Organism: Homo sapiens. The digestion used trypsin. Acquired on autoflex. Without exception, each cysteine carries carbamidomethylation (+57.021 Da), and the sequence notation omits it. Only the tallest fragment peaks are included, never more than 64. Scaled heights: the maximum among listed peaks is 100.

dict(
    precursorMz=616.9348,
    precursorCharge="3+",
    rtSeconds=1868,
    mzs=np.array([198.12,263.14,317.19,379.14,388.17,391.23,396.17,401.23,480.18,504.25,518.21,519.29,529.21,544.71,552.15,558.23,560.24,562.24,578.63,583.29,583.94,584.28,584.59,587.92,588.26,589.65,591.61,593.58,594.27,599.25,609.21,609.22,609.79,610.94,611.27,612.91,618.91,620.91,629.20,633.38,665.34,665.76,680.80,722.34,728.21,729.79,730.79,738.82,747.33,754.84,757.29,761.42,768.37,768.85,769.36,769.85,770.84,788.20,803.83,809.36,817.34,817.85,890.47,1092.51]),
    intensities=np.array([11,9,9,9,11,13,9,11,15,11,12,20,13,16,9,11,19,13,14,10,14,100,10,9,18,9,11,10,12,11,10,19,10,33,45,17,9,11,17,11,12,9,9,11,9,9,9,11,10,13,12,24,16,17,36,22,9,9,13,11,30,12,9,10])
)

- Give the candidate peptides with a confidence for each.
  SKS(+79.97)MDKSDEELQFPK [95%]

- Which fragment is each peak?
  584.28 is precursor-H3PO4^3 | 611.27 is precursor-NH3^3 | 610.94 is precursor-H2O^3 | 817.34 is y_13^2 | 761.42 is y_6 | 519.29 is y_4 | 609.22 is b_10^2 | 560.24 is b_10-H3PO4^2 | 588.26 is y_14^3 iso1 | 629.20 is b_5 | 544.71 is b_9^2 | 768.37 is y_13-H3PO4^2 | 480.18 is b_8^2 | 391.23 is y_3 | 757.29 is b_6 | 1092.51 is y_9 | 379.14 is b_6^2 | 680.80 is b_12-H3PO4^2 | 890.47 is y_7 | 587.92 is y_14^3 | 665.76 is b_11^2 | 729.79 is b_12^2